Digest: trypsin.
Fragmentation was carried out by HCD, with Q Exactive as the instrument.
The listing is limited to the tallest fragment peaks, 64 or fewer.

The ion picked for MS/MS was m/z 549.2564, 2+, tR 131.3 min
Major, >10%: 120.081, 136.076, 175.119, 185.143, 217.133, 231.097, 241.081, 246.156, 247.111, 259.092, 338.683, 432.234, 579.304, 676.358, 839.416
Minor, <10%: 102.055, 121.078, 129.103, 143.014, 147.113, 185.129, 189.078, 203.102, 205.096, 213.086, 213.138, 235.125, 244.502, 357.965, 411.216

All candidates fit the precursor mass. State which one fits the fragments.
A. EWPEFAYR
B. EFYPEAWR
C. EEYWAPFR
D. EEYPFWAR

D (EEYPFWAR).

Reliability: 0.99
Peak assignments: 175.119 [y1] | 246.156 [y2] | 432.234 [y3] | 579.304 [y4] | 676.358 [y5] | 338.683 [y5++] | 839.416 [y6] | 259.092 [b2] | 241.081 [b2-H2O] | 102.055 [a1] | 231.097 [a2] | 120.081 [imm(F)] | 136.076 [imm(Y)]